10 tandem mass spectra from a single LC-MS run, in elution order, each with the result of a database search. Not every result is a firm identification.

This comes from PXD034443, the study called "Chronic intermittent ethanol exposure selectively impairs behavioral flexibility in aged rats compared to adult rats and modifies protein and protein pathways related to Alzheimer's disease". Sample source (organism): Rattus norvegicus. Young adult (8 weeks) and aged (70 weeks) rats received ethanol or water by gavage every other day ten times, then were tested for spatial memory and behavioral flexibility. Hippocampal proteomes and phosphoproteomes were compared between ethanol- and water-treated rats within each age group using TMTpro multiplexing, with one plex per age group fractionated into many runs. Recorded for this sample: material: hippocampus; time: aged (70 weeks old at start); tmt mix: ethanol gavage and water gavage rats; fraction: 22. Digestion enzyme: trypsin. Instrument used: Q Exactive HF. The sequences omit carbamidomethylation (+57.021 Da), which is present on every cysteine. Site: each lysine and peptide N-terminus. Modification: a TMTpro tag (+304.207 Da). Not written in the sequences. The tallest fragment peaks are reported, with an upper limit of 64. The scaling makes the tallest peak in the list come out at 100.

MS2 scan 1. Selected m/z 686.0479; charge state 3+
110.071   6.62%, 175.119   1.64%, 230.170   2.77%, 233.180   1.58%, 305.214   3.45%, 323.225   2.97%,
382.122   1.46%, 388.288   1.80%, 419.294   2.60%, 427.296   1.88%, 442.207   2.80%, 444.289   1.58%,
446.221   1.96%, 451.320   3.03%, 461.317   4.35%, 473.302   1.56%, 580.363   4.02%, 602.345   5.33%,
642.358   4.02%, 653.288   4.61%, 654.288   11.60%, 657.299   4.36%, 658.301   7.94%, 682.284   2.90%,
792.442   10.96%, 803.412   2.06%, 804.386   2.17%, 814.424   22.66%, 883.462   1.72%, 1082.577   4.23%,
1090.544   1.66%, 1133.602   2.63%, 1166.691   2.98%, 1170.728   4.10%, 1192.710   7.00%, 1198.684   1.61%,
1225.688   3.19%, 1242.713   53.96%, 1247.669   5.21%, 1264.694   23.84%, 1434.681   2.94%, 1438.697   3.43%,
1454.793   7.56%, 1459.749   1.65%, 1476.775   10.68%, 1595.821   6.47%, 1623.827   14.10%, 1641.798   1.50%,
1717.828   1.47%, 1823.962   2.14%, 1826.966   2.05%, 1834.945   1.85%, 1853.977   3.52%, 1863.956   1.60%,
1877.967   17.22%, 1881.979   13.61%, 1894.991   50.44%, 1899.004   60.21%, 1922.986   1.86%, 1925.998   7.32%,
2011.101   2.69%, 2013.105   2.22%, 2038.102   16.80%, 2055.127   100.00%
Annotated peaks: 451.320 y1 | 580.363 y2 | 814.424 y4 | 1595.821 y11 | 461.317 b1 | 1242.713 b8 | 1476.775 b10 | 803.412 b11++ | 1225.688 b8-NH3 | 1459.749 b10-NH3 | 305.214 tag ion
Putative peptide: RPQVTLQDPDEK with a sodium ion in place of a proton (+21.982 Da) (unlocalised)
Assignment confidence: 35%

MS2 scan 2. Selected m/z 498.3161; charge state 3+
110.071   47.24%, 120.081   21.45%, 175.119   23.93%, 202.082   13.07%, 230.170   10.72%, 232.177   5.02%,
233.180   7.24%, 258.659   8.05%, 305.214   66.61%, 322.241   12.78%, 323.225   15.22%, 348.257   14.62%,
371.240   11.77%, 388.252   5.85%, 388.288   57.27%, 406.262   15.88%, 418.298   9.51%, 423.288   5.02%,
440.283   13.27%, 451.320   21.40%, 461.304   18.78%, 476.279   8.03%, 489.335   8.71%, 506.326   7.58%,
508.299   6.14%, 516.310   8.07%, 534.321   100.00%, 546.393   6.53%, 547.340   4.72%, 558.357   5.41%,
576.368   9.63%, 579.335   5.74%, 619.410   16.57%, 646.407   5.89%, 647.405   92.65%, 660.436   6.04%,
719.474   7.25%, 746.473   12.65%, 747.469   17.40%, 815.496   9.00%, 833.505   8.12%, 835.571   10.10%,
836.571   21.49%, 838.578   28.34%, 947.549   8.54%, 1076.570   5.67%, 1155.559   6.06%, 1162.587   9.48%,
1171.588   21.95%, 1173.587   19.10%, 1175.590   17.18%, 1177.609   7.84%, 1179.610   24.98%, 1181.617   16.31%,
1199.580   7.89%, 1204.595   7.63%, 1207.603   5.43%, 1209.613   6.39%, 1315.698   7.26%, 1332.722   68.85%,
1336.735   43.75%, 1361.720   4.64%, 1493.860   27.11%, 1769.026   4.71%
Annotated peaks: no ion series assigned
Putative peptide: no peptide assigned

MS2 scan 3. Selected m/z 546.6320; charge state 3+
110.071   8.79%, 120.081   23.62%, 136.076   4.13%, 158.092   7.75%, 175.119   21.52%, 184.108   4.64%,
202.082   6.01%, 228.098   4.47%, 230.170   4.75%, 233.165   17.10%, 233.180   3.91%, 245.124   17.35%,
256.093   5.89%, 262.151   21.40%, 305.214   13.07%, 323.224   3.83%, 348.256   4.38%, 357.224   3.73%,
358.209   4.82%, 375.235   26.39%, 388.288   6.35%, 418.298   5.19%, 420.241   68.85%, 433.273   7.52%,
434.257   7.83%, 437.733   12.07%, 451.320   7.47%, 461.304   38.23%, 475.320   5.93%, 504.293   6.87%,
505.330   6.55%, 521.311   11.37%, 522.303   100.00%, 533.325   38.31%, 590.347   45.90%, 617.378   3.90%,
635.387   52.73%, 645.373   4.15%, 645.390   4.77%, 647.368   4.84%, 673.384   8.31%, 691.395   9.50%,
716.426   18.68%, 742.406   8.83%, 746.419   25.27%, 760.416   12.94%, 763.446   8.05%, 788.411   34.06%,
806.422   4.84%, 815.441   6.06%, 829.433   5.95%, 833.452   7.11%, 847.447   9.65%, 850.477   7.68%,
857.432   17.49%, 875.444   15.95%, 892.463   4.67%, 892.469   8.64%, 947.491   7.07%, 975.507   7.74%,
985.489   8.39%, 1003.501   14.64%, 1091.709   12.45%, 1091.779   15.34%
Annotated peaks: 175.119 y1 | 262.151 y2 | 375.235 y3 | 522.303 y4 | 635.387 y5 | 763.446 y6 | 850.477 y7 | 947.491 y8 | 420.241 b1 | 533.325 b2 | 590.347 b3 | 691.395 b4 | 788.411 b5 | 875.444 b6 | 1003.501 b7 | 158.092 y1-NH3 | 245.124 y2-NH3 | 357.224 y3-H2O | 358.209 y3-NH3 | 504.293 y4-H2O | 617.378 y5-H2O | 746.419 y6-NH3 | 833.452 y7-NH3 | 673.384 b4-H2O | 857.432 b6-H2O | 985.489 b7-H2O | 505.330 a2 | 760.416 a5 | 847.447 a6 | 975.507 a7 | 256.093 int. GTD[Dehydrated] | 120.081 immonium F | 305.214 tag ion
Putative peptide: DLGTD[Dehydrated]SQIFISR
Assignment confidence: 55%
Alternative assignments: DLGTDS[Dehydrated]QIFISR [30%]
The doubt is over which residue is modified.

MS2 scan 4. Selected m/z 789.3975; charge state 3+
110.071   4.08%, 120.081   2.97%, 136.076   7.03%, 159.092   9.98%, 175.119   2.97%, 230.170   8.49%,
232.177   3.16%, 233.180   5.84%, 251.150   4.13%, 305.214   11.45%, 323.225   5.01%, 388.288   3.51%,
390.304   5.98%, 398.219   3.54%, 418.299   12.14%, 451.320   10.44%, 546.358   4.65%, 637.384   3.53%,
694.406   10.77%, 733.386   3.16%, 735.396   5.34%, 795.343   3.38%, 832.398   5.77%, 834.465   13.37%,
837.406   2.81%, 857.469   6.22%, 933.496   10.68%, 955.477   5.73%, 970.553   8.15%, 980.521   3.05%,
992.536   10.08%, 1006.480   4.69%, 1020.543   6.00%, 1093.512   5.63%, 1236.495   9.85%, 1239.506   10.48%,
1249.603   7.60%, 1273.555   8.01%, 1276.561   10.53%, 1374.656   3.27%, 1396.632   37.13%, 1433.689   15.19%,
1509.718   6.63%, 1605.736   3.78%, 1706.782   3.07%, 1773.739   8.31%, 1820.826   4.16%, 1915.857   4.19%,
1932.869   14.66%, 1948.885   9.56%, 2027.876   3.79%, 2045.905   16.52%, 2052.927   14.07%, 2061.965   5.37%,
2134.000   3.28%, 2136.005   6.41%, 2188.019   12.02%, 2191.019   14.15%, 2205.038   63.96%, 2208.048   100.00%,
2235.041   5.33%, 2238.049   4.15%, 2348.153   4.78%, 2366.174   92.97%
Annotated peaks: 451.320 y1 | 637.384 y3 | 694.406 y4 | 857.469 y5 | 970.553 y6 | 1433.689 y9 | 1605.736 y11 | 1706.782 y12 | 1820.826 y13 | 1948.885 y14 | 418.299 b1 | 546.358 b2 | 933.496 b6 | 1396.632 b9 | 1509.718 b10 | 1915.857 b14 | 390.304 a1 | 2366.174 p | 136.076 immonium Y | 305.214 tag ion
Putative peptide: IQNTGDYYDLYGGEK with a sodium ion in place of a proton (+21.982 Da); the site is not settled
Assignment confidence: 90%

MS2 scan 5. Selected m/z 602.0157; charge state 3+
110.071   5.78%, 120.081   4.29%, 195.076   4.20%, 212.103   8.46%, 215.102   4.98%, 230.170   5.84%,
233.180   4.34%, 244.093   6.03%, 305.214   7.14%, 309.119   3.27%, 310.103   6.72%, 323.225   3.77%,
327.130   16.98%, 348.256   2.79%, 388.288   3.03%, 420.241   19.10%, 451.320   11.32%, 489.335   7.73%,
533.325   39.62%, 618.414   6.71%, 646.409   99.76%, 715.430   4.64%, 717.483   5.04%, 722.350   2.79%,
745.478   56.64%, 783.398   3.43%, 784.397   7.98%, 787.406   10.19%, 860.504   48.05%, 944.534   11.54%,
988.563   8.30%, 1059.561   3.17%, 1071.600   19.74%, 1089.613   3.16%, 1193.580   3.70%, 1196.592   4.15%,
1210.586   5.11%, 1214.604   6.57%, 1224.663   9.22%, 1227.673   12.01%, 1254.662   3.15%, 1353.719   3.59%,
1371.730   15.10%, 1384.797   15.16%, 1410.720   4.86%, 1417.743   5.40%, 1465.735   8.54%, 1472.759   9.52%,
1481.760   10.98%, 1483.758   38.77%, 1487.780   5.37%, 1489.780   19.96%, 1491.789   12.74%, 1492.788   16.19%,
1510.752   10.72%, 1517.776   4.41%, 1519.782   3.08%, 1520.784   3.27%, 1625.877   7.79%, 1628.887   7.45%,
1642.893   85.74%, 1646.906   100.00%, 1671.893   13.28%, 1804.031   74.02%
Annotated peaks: 451.320 y1 | 715.430 y3 | 944.534 y5 | 1059.561 y6 | 1384.797 y9 | 420.241 b1 | 533.325 b2 | 646.409 b3 | 745.478 b4 | 860.504 b5 | 988.563 b6 | 1089.613 b7 | 1353.719 b9 | 1071.600 b7-H2O | 618.414 a3 | 717.483 a4 | 1804.031 p | 305.214 tag ion
Putative peptide: DLIVDQTIEK, carrying a sodium ion in place of a proton (+21.982 Da) at an undetermined site
Assignment confidence: 45%
Alternative assignments: DLLVDQTIEK with a sodium ion in place of a proton (+21.982 Da) (unlocalised) [45%]
These differ only by I and L, which have the same mass.

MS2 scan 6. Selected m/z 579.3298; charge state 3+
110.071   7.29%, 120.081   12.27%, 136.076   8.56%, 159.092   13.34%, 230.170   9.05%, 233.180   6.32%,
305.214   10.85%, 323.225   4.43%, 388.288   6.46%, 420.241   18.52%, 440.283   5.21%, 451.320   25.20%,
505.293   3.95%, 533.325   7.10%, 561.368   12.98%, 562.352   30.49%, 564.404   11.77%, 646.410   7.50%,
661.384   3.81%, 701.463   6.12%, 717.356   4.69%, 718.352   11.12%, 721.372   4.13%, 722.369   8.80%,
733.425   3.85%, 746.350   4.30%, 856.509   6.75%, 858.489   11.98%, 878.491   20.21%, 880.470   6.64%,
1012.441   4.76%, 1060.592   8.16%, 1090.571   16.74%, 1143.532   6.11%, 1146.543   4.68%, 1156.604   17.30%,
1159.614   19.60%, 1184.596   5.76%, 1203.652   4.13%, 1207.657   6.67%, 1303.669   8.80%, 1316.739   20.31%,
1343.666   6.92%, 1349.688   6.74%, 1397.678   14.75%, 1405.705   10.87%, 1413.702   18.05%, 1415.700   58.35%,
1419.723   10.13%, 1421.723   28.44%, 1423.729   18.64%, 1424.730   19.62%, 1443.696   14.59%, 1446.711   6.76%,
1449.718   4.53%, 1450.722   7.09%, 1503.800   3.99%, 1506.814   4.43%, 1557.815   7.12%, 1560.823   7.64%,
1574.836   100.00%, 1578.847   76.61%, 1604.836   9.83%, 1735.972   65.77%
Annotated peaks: 451.320 y1 | 564.404 y2 | 878.491 y4 | 1090.571 y6 | 1203.652 y7 | 1316.739 y8 | 420.241 b1 | 533.325 b2 | 646.410 b3 | 858.489 b5 | 1735.972 p | 136.076 immonium Y | 305.214 tag ion
Putative peptide: DILPDYELK plus a sodium ion in place of a proton (+21.982 Da), site not determined
Assignment confidence: 90%

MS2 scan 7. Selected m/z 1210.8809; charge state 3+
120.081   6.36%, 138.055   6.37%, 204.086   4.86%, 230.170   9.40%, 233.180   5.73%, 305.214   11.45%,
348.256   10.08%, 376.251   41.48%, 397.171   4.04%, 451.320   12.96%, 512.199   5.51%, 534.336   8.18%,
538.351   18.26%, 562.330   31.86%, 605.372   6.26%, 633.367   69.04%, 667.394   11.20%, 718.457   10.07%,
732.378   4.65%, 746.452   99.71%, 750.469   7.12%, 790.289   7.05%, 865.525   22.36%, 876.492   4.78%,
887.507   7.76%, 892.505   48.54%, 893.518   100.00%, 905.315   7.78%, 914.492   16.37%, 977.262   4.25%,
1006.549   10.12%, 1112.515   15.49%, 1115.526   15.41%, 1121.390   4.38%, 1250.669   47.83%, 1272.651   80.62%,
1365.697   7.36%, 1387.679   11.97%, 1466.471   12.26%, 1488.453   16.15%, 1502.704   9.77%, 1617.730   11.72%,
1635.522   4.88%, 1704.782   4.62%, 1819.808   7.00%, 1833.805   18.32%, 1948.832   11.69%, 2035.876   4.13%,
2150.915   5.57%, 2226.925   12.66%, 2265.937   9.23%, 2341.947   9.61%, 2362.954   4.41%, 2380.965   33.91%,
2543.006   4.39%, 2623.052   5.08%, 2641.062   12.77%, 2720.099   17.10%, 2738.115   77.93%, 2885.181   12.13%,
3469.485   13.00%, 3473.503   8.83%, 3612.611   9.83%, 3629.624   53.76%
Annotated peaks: 451.320 y1 | 538.351 y2 | 667.394 y3 | 892.505 y5 | 1006.549 y6 | 1250.669 y8 | 1365.697 y9 | 1833.805 y13 | 1948.832 y14 | 2226.925 y16 | 2341.947 y17 | 2641.062 y20 | 2738.115 y21 | 2885.181 y22 | 376.251 b1 | 562.330 b2 | 633.367 b3 | 746.452 b4 | 893.518 b5 | 2035.876 b15 | 2150.915 b16 | 2265.937 b17 | 2380.965 b18 | 2623.052 y20-H2O | 2720.099 y21-H2O | 2362.954 b18-H2O | 348.256 a1 | 534.336 a2 | 605.372 a3 | 718.457 a4 | 865.525 a5 | 397.171 int. PPSD | 512.199 int. PPSDD | 120.081 immonium F | 305.214 tag ion
Putative peptide: AWALFPPSDDYDDTDDDDPFNPQESK + a sodium ion in place of a proton (+21.982 Da) (site open)
Assignment confidence: 90%

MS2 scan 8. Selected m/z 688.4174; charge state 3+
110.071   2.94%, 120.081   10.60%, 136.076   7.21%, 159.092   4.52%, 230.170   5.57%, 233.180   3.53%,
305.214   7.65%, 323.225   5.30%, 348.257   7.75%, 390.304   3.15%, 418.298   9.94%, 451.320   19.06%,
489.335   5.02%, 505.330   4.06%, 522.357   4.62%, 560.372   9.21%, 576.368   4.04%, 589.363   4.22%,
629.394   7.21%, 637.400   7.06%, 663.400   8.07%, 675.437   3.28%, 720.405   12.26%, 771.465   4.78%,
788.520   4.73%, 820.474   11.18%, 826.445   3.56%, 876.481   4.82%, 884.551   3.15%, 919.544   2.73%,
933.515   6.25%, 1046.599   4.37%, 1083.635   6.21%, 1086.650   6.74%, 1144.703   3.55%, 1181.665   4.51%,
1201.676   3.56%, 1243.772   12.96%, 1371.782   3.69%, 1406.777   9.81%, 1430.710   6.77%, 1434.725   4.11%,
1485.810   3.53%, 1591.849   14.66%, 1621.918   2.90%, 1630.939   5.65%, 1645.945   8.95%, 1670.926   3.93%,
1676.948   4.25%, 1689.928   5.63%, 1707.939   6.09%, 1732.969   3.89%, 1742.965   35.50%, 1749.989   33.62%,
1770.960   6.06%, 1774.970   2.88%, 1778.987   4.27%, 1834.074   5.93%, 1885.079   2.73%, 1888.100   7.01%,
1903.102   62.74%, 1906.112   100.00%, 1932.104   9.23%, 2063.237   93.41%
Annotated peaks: no ion series assigned
Putative peptide: unidentified

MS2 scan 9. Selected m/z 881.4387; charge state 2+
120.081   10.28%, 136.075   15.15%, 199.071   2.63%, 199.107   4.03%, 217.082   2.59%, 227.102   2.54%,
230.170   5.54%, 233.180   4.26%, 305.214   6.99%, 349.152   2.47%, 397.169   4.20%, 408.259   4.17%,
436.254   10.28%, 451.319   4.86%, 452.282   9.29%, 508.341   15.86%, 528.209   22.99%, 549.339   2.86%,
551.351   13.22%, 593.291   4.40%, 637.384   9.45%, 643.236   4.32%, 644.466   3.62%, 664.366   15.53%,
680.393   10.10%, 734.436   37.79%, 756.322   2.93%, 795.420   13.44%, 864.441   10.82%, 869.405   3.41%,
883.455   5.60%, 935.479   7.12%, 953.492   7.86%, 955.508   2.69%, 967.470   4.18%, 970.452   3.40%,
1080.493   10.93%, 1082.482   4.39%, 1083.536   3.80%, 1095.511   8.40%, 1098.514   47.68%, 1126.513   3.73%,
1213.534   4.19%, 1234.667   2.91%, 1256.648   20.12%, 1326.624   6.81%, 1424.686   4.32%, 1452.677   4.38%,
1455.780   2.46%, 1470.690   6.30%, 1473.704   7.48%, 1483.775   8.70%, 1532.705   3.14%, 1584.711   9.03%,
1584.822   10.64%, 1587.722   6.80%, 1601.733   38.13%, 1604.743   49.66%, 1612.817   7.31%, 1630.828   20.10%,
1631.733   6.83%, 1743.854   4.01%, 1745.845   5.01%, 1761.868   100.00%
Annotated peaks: 643.236 y5 | 756.322 y6 | 869.405 y7 | 970.452 y8 | 1098.514 y9 | 1213.534 y10 | 1326.624 y11 | 436.254 b1 | 549.339 b2 | 664.366 b3 | 1256.648 b8 | 1483.775 b10 | 1612.817 b11 | 1080.493 y9-H2O | 408.259 a1 | 1455.780 a10 | 1584.822 a11 | 1761.868 p | 305.214 tag ion
Putative peptide: MLDQTLLDLNEM with a sodium ion in place of a proton (+21.982 Da) (unlocalised)
Assignment confidence: 90%

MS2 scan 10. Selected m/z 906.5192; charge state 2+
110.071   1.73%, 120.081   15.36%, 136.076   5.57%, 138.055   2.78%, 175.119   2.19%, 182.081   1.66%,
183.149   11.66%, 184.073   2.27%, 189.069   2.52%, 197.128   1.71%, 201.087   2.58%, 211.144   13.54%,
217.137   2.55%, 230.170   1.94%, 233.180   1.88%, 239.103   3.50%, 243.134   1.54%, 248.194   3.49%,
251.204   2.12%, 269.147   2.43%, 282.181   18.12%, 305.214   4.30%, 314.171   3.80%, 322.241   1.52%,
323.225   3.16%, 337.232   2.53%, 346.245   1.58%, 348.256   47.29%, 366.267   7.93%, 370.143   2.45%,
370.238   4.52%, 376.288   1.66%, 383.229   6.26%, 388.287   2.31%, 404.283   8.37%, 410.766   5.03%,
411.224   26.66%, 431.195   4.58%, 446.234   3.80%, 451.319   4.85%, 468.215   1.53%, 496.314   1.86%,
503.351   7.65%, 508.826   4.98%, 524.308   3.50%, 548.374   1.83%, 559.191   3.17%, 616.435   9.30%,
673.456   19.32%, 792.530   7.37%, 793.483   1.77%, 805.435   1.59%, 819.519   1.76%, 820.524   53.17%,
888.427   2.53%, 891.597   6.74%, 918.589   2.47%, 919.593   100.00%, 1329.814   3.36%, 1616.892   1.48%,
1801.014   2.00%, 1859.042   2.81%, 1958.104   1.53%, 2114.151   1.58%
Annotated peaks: 182.081 y1 | 239.103 y2 | 370.143 y3 | 404.283 b1 | 503.351 b2 | 616.435 b3 | 673.456 b4 | 820.524 b5 | 919.593 b6 | 1329.814 b10 | 376.288 a1 | 792.530 a5 | 891.597 a6 | 183.149 int. PL-CO | 189.069 int. MG | 197.128 int. VP | 201.087 int. AE | 211.144 int. PL | 243.134 int. EI | 282.181 int. PLA | 314.171 int. LAE | 411.224 int. PLAE | 431.195 int. EIMG | 524.308 int. PLAEI | 120.081 immonium F | 136.076 immonium Y | 305.214 tag ion
Putative peptide: VVLGFVPLAEIMGY
Assignment confidence: 99%